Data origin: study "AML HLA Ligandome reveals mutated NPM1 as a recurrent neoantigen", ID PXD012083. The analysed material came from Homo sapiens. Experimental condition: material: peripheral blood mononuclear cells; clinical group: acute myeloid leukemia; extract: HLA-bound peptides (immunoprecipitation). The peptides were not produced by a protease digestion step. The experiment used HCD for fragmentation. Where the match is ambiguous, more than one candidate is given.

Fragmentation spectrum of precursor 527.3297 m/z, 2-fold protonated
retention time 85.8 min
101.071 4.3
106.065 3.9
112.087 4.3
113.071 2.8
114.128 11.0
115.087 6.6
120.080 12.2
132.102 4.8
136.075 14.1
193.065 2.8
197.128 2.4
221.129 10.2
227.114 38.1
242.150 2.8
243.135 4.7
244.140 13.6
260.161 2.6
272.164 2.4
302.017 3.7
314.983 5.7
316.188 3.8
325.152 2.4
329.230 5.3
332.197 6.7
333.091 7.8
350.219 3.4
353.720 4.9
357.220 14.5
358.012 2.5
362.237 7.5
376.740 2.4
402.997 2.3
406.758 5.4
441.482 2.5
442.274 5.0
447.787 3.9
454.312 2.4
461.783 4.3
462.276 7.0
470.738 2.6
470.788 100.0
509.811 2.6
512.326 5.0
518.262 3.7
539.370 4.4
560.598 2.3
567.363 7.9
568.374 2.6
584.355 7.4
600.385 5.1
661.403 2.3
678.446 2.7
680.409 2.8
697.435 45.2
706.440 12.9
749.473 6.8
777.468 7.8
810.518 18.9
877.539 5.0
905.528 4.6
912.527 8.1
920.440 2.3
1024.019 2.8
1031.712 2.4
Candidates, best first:
1. SRLPLRAQI, probability 99%
Modifications: none
Chemical formula: C46H84N16O12
Precursor mass error: -0.6 ppm
Share of listed intensity explained: 43%
Cleavages seen: 7 of 8
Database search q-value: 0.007
From protein: Kinesin-like protein KIF11 (KIF11, P52732)
Protein positions: 1046-1054
Protein's organism: Homo sapiens
Precursor neutral mass: 1052.645 Da
Marked peaks: [(132.102, "y1"), (260.161, "y2"), (600.385, "y5"), (697.435, "y6"), (810.518, "y7"), (244.140, "b2"), (357.220, "b3"), (567.363, "b5"), (362.237, "b6^2"), (461.783, "b8^2"), (242.150, "y2-H2O"), (243.135, "y2-NH3"), (680.409, "y6-NH3"), (227.114, "b2-NH3"), (706.440, "b6-NH3"), (353.720, "b6-NH3^2"), (777.468, "b7-NH3"), (905.528, "b8-NH3"), (329.230, "a3"), (539.370, "a5"), (101.071, "immonium Q"), (112.087, "immonium R-NH3")]